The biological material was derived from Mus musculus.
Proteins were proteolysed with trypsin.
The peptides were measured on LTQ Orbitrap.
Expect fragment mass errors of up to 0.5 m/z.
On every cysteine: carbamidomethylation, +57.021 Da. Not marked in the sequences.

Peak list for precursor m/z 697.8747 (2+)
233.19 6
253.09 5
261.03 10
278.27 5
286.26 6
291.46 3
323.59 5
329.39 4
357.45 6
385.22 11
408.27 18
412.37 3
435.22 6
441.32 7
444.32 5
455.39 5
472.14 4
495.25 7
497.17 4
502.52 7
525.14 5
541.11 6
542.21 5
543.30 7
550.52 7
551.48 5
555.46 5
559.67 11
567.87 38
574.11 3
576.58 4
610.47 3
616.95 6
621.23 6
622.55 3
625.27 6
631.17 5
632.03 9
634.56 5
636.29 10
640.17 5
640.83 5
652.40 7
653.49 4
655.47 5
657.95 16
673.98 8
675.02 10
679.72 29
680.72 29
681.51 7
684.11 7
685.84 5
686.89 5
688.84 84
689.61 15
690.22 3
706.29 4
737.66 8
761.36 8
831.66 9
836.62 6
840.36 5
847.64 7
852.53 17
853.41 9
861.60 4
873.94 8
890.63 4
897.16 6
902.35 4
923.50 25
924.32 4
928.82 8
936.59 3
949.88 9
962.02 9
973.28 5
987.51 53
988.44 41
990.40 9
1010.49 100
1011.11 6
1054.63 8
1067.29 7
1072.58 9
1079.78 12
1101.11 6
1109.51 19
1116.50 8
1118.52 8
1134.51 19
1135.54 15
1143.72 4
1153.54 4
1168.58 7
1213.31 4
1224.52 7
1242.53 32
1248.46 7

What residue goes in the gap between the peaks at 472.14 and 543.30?
Observed 71.16, residue mass 71.04, matched to alanine (A).

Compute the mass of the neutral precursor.
1393.735 Da, calculated as (m/z − 1.00728) × 2.

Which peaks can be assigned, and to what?
852.53 y8 | 923.50 y9 +A | 1010.49 y10 +S | 1109.51 y11 +V | 286.26 b3 +TAL | 385.22 b4 +V | 472.14 b5 +S | 543.30 b6 +A | 973.28 b10 | 1072.58 b11 +V | 1242.53 b13 +AV | 1054.63 b11-H2O | 1224.52 b13-H2O | 444.32 a5 | 688.84 precursor-H2O++ | 853.41 y8 iso1 | 924.32 y9 iso1

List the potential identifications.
{"TALVSADGEEVAVK[Label:13C(6)]": 0.99}

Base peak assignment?
Ion: y10. m/z: 1010.49. Corresponds to the last 10 residues (SADGEEVAVK), charge 1+.

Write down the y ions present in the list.
y8, y9, y10 and y11.